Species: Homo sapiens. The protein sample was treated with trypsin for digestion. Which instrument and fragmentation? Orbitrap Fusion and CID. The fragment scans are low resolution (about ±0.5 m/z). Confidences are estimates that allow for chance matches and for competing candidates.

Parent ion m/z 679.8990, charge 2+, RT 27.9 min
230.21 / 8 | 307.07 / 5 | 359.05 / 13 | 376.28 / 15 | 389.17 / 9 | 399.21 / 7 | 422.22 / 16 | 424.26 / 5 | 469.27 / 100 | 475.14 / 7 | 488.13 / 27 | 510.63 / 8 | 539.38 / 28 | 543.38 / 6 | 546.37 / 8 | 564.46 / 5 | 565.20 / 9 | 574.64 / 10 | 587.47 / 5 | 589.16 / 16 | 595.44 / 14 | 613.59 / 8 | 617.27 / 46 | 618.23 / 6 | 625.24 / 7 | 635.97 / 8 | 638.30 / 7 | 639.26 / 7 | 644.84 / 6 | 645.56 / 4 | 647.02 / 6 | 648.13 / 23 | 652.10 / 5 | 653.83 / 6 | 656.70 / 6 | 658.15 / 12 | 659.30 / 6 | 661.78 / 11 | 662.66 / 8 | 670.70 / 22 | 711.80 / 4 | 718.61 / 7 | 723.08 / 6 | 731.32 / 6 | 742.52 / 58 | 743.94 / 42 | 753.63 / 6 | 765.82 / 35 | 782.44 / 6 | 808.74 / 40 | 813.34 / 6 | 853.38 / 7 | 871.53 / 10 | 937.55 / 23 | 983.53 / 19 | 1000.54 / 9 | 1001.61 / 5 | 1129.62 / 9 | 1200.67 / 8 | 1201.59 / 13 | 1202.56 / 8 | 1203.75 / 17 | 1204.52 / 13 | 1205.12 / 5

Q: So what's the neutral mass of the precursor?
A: Using (m/z − 1.00728) × 2, the mass is 1357.783 Da.

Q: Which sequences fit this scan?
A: (tmt)-EEEPVK(ac)K(tmt) (near certain)

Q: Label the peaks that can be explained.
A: 376.28 y1+ | 546.37 y2+ | 645.56 y3+ | 742.52 y4+ | 871.53 y5+ | 1000.54 y6+ | 359.05 b1+ | 488.13 b2+ | 617.27 b3+ | 813.34 b5+ | 983.53 b6+ | 589.16 a3+ | 670.70 p-H2O++ | 618.23 b3+ iso1 | 1001.61 y6+ iso1

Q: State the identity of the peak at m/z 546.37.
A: The signal at m/z 546.37 is annotated y2+: the last 2 residues (KK), charge 1+.

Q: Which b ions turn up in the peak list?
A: b1, b2, b3, b5 and b6.

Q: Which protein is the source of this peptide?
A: Heterogeneous nuclear ribonucleoprotein D0 (HNRNPD, Q14103), residues 232 to 238; number of other genes with the same peptide: 3.